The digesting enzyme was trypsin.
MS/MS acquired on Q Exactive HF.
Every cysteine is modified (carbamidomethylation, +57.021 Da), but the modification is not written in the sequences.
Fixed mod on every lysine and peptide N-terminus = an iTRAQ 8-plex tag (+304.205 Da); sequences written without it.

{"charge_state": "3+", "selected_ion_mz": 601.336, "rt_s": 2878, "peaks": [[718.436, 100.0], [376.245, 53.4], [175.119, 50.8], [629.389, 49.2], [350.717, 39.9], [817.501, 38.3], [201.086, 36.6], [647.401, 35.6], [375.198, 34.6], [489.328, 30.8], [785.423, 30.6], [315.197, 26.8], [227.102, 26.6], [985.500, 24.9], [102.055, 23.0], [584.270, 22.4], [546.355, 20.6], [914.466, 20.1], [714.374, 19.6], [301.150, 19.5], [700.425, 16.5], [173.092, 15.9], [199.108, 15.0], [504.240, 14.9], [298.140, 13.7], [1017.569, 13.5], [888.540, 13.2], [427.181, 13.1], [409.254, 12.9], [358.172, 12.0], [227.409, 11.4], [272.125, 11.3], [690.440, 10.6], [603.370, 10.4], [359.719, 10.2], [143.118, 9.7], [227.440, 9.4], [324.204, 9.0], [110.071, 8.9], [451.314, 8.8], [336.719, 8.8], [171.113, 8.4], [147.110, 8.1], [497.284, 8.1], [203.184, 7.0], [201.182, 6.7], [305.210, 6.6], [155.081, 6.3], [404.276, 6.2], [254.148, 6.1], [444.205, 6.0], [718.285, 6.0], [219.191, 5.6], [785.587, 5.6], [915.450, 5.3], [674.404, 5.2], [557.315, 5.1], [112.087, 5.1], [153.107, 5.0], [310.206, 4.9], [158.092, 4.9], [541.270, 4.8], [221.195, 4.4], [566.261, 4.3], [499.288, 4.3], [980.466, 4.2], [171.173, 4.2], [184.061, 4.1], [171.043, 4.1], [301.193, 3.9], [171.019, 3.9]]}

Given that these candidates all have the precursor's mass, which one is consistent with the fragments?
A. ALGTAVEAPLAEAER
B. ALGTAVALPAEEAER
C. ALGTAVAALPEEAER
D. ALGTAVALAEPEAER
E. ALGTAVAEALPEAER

It's E: ALGTAVAEALPEAER.

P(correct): 99%
Ion assignments:
  102.055 immonium E
  112.087 immonium R-NH3
  143.118 int(LG-CO)
  155.081 int(TA-H2O)
  158.092 y1-NH3
  171.113 int(LG)
  173.092 int(TA)
  175.119 y1
  199.108 int(PE-CO)
  201.086 int(AE)
  227.102 int(PE)
  272.125 int(AEA)
  298.140 int(PEA)
  301.150 y5²⁺
  305.210 tag ion
  358.172 y3-NH3
  375.198 y3
  376.245 b1
  427.181 int(PEAE)
  489.328 b2
  504.240 y4
  546.355 b3
  584.270 y5-NH3
  629.389 b4-H2O
  647.401 b4
  690.440 a5
  700.425 b5-H2O
  714.374 y6
  718.436 b5
  785.423 y7
  817.501 b6
  888.540 b7
  914.466 y8
  985.500 y9
  1017.569 b8